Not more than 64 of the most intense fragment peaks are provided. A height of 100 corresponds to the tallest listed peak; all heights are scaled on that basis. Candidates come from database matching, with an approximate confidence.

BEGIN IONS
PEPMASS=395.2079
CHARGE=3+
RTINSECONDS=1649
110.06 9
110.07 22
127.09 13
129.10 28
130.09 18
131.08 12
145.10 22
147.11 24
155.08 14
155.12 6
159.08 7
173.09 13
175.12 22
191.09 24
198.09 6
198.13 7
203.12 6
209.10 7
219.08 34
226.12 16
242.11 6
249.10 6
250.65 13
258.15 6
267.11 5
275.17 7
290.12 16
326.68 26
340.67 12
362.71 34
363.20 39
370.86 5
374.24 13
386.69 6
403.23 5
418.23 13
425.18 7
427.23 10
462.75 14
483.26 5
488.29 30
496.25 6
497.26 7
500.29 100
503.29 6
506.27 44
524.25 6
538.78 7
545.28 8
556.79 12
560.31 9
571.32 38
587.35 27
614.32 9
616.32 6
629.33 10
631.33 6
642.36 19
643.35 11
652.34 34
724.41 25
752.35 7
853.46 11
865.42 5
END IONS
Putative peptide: ATSAEHVNGGLK
Match confidence: almost certain, 99%
Other candidates: none found
PTMs: none
Theoretical neutral mass: 1182.5993 Da
Share of listed intensity explained: 39%
Bond coverage: 9 of 11
Protein: Mediator of RNA polymerase II transcription subunit 13 (MED13, Q9UHV7)
Location: 1168-1179
Measured neutral mass: 1182.602 Da
Residues the ladder does not order: G9-L11
Annotation: H immonium = 110.07; y1-H2O = 129.10; y1-NH3 = 130.09; a2 = 145.10; y1 = 147.11; b2-H2O = 155.08; b2 = 173.09; b3-H2O = 242.11; y7++ = 362.71; y4 = 374.24; y8-H2O++ = 418.23; int. SAEH = 425.18; y8++ = 427.23; y9++ = 462.75; y5 = 488.29; y10-H2O++ = 497.26; y10++ = 506.27; y11++ = 556.79; y6 = 587.35; y7 = 724.41; y8 = 853.46

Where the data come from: The origin of the sample is Homo sapiens. Digestion enzyme: trypsin. Fragmentation | HCD.